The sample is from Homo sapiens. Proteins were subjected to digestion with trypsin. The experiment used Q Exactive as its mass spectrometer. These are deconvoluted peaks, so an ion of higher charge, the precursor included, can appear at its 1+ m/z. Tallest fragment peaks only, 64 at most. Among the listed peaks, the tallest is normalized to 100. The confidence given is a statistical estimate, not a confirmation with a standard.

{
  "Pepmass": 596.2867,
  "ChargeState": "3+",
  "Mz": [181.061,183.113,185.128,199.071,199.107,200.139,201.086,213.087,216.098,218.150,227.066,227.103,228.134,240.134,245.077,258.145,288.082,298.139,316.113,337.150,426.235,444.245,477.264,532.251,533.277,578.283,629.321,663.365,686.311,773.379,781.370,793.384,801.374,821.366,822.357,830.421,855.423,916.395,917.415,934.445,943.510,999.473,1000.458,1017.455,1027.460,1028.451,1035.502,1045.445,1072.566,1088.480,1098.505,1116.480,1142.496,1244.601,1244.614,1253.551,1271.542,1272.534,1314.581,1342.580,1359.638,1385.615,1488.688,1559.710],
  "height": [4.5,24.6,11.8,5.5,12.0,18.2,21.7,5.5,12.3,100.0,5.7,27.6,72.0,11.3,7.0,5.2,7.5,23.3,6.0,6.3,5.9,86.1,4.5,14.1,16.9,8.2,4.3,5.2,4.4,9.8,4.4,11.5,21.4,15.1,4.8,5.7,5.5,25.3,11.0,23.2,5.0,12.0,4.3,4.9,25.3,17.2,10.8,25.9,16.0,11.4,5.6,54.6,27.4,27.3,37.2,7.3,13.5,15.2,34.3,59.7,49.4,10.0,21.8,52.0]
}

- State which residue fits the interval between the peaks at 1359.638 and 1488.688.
  The peaks are 129.050 apart, matching glutamate (E) with residue mass 129.043.

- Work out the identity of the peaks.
  200.139: a3, 218.150: y2, 228.134: b3, 288.082: DGD internal, 298.139: PEA internal, 316.113: AED internal, 426.235: y4-H2O, 444.245: y4, 830.421: y7, 943.510: y8, 1072.566: y9, 1244.614: y11, 1359.638: y12, 1488.688: y13, 1559.710: y14

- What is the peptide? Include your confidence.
  GAVAEDGDELRTEPEAK
Assignment confidence: 99%